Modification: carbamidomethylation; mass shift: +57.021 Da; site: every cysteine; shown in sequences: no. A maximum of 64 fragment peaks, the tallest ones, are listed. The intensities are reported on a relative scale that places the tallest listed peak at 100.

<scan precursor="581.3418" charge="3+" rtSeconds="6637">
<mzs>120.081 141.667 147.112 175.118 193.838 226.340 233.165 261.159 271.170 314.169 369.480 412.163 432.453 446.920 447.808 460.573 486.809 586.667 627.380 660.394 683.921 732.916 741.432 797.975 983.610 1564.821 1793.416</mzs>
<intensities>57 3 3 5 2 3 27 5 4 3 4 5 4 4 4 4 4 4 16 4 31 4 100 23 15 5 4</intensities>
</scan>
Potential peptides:
- FLDLNRPLLMQILR	0.99
Modifications: none | Elemental formula: C80H136N22O19S | Error: -2.1 ppm | Bonds covered: 7 of 13 | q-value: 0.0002 | Source protein: Ceramide very long chain fatty acid hydroxylase SCS7 (SCS7, Q03529) | Protein's organism: Saccharomyces cerevisiae | Neutral mass: 1741.004 Da | Order taken from the database: N5-R6, P7-L9, M10-L13
Peak labels:
741.432 → y12(2+)
120.081 → Imm-F
683.921 → y11(2+)
233.165 → a2
797.975 → y13(2+)
627.380 → y10(2+)
983.610 → y8
175.118 → y1
261.159 → b2
660.394 → y5
732.916 → y12-NH3(2+)

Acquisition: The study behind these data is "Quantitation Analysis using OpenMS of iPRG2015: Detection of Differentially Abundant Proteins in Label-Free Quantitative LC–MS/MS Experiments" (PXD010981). Species: Saccharomyces cerevisiae. Conditions of this sample: strain: S288c (ATCC 204508); material: tryptic digest of whole cells with spiked-in protein digests; spike-in mixture: sample 1. The digesting enzyme was trypsin. The fragmentation method was HCD, and the measurements were made on Q Exactive.